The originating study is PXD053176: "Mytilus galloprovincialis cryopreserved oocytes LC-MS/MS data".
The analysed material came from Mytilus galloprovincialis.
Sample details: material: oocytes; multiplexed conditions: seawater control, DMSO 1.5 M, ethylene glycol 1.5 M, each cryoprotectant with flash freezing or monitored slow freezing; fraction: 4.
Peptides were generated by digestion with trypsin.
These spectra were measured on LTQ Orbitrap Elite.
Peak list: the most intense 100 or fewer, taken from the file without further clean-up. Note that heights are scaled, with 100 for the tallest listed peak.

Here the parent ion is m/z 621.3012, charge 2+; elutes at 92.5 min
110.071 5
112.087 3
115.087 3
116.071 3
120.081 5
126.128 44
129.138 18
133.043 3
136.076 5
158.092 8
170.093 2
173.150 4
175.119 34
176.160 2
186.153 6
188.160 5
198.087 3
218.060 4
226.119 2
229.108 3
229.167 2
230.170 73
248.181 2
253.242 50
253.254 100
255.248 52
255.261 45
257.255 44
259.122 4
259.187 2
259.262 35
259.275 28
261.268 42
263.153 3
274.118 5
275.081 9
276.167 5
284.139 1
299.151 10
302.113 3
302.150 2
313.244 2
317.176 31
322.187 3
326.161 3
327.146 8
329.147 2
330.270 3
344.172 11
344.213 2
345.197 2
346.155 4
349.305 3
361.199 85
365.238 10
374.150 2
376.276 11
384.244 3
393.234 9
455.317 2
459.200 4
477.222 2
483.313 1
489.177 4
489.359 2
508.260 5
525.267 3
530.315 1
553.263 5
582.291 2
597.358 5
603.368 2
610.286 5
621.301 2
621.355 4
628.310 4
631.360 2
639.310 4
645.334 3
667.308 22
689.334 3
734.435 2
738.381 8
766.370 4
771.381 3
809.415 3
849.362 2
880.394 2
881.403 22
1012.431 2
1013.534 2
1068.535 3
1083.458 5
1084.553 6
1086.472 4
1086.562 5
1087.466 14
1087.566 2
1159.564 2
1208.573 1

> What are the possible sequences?
(tmt)-YC(cam)GGVDWR
Certainty: confident

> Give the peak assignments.
112.087 [Imm-R-17], 126.128 [reporter ion], 129.138 [reporter ion], 133.043 [Imm-C(cam)], 136.076 [Imm-Y], 158.092 [y1-17], 175.119 [y1], 230.170 [cleaved tag], 275.081 [C(cam)GG internal], 329.147 [GGVD internal], 344.172 [y2-17], 361.199 [y2], 365.238 [a1], 374.150 [C(cam)GGV internal], 393.234 [b1], 459.200 [y3-17], 525.267 [a2], 553.263 [b2], 582.291 [a3], 610.286 [b3], 621.301 [parent^2+], 639.310 [a4], 667.308 [b4], 689.334 [y6], 738.381 [a5], 766.370 [b5], 849.362 [y7], 881.403 [b6]

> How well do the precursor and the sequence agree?
The mass error is +1.3 ppm, as the calculated m/z is 621.3004.

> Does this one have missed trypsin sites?
Count: 0.

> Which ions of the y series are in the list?
y1, y2, y6 and y7.